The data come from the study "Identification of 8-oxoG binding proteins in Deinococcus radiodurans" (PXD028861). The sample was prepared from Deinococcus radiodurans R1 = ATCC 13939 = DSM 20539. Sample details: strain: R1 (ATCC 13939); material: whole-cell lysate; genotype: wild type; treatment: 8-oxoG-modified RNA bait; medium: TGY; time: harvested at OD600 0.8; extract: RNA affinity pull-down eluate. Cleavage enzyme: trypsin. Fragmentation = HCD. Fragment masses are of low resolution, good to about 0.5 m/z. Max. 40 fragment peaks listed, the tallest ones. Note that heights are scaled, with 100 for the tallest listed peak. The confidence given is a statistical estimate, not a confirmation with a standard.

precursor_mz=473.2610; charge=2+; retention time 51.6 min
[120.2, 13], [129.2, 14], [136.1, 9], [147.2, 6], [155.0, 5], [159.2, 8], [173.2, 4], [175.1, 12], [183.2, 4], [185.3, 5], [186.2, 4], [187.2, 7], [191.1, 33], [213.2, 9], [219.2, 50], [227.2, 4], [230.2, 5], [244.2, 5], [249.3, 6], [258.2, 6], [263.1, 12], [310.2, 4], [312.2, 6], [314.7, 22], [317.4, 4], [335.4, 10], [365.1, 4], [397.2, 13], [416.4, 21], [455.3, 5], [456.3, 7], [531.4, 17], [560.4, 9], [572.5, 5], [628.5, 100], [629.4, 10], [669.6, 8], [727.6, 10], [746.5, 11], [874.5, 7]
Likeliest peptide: AFVPDVAAR (confident, 99%)
Elemental formula: C43H68N12O12; Calculated mass: 944.5080 Da; Precursor mass error: -0.5 ppm; Backbone bonds with an ion: 7 of 8; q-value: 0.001; Protein match: Probable replication restart protein PriA (priA, P0DXX8); Precursor neutral mass: 944.507 Da
Peaks accounted for:
175.1,y1 +R
317.4,y3 +AA
416.4,y4 +V
531.4,y5 +D
628.5,y6 +P
314.7,y6^2+
727.6,y7 +V
874.5,y8 +F
219.2,b2 +AF
629.4,b6
397.2,b4-H2O
191.1,a2
120.2,imm. F